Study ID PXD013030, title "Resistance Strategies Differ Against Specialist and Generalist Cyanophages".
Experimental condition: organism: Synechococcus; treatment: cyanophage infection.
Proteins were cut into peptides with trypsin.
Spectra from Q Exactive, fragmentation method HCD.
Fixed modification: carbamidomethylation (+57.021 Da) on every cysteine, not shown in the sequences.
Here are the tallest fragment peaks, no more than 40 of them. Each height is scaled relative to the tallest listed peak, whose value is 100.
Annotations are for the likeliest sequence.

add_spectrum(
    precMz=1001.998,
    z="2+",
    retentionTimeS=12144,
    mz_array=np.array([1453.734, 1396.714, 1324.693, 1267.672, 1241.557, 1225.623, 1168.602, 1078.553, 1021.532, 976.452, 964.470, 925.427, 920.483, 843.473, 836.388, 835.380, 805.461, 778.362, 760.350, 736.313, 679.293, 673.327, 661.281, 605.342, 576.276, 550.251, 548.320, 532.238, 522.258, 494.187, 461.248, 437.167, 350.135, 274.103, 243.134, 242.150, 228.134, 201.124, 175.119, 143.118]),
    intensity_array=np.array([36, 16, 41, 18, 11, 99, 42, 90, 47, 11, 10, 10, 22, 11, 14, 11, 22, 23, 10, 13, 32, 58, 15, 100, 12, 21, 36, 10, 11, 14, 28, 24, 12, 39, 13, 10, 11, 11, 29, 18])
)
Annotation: no assignments
Best match: none found
Observed mass: 2001.981 Da